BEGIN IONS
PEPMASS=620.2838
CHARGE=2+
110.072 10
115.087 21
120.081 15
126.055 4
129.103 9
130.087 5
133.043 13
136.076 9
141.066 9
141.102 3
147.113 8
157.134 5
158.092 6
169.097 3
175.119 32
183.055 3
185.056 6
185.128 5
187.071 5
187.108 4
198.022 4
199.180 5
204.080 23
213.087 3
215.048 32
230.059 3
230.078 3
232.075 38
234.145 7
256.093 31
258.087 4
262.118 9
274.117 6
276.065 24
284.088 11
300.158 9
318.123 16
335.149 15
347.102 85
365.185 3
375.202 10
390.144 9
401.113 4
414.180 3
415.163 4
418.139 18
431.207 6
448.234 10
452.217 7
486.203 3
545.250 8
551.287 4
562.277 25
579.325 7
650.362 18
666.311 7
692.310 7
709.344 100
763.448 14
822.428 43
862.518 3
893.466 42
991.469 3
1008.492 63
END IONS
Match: AC[Carbamidomethyl]DAIFNLC[Carbamidomethyl]R (confident)
Modifications: carbamidomethylation on C2 and carbamidomethylation on C9; Formula: C51H82N16O16S2; Monoisotopic mass: 1238.5536 Da; Precursor error: -0.5 ppm; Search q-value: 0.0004; Precursor neutral mass: 1238.553 Da
Fragment matches:
Imm-F	120.081
Imm-C(cam)	133.043
AI-CO internal	157.134
y1-NH3	158.092
y1	175.119
AI internal	185.128
DA internal	187.071
a2	204.080
b2	232.075
FN internal	262.118
C[Carbamidomethyl]D internal	276.065
DAI internal	300.158
y2-NH3	318.123
y2	335.149
b3	347.102
IFN internal	375.202
a4	390.144
b4	418.139
y3-NH3	431.207
y3	448.234
y4-NH3	545.250
y4	562.277
y5	709.344
y6	822.428
y7	893.466
y8-NH3	991.469
y8	1008.492

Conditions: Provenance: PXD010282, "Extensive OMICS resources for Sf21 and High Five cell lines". The study's record names Spodoptera frugiperda and Trichoplusia ni. Recorded for this sample: strain: Sf21; material: cells; extract: tryptic peptides, high pH reversed-phase prefractionated; method: MaxQuant Andromeda peak list, HCD FTMS. The digestion used trypsin. Multiply charged fragments may be listed at their singly charged m/z, since the data were charge-deconvoluted.